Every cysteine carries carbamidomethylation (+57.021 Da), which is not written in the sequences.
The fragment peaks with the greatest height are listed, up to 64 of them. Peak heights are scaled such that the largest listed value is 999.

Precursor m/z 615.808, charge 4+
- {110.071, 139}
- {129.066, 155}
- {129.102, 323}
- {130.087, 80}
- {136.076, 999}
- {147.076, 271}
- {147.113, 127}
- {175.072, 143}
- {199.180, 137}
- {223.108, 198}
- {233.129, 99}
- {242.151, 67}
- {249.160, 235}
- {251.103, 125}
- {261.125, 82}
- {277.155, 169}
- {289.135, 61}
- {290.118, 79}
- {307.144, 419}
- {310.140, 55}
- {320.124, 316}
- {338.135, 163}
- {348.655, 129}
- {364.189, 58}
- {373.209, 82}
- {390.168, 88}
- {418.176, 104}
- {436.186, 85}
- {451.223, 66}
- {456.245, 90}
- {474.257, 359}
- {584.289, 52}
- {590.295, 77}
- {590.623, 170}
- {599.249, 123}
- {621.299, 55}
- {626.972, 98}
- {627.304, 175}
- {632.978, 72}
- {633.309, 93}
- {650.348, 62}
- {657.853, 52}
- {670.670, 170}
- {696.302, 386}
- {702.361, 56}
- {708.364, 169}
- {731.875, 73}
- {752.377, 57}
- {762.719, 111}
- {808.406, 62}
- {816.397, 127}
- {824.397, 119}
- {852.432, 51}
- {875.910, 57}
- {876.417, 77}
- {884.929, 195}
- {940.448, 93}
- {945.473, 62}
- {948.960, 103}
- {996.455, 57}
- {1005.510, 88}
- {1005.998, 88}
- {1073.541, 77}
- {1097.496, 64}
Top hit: SSYLIQHQRIHTGDKPYECK
Assignment confidence: high
Next best: none
PTMs: only the fixed ones | Formula: C107H166N32O33S | Cleavages seen: 15 of 19 | Precursor neutral mass: 2459.203 Da | Stretches of unproven order: R9-H11, G13-D14
What each peak is:
- {110.071, 139} (immonium H)
- {129.066, 155} (?)
- {129.102, 323} (y1-H2O+)
- {130.087, 80} (y1-NH3+)
- {136.076, 999} (immonium Y)
- {147.076, 271} (a2+)
- {147.113, 127} (y1+)
- {175.072, 143} (b2+)
- {199.180, 137} (?)
- {223.108, 198} (SY-CO internal)
- {233.129, 99} (PY-CO internal)
- {242.151, 67} (IQ internal)
- {249.160, 235} (YL-CO internal)
- {251.103, 125} (SY internal)
- {261.125, 82} (PY internal)
- {277.155, 169} (YL internal)
- {289.135, 61} (y2-H2O+)
- {290.118, 79} (y2-NH3+)
- {307.144, 419} (y2+)
- {310.140, 55} (a3+)
- {320.124, 316} (b3-H2O+)
- {338.135, 163} (b3+)
- {348.655, 129} (y5++)
- {364.189, 58} (SYL internal)
- {373.209, 82} (?)
- {390.168, 88} (PYE internal)
- {418.176, 104} (y3-H2O+)
- {436.186, 85} (y3+)
- {451.223, 66} (b4+)
- {456.245, 90} (?)
- {474.257, 359} (?)
- {584.289, 52} (?)
- {590.295, 77} (y14+++)
- {590.623, 170} (?)
- {599.249, 123} (y4+)
- {621.299, 55} (?)
- {626.972, 98} (?)
- {627.304, 175} (?)
- {632.978, 72} (y15+++)
- {633.309, 93} (y15+++ M+1)
- {650.348, 62} (?)
- {657.853, 52} (?)
- {670.670, 170} (y16+++)
- {696.302, 386} (y5+)
- {702.361, 56} (?)
- {708.364, 169} (y17+++)
- {731.875, 73} (?)
- {752.377, 57} (y12++)
- {762.719, 111} (y18+++)
- {808.406, 62} (?)
- {816.397, 127} (y13++)
- {824.397, 119} (y6+)
- {852.432, 51} (?)
- {875.910, 57} (?)
- {876.417, 77} (y14-NH3++)
- {884.929, 195} (y14++)
- {940.448, 93} (b8-NH3+)
- {945.473, 62} (?)
- {948.960, 103} (y15++)
- {996.455, 57} (y8+)
- {1005.510, 88} (y16++)
- {1005.998, 88} (?)
- {1073.541, 77} (?)
- {1097.496, 64} (y9+)

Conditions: Sample conditions: run type: standard. Fragmentation used: HCD. Sample: chemically synthesised peptides.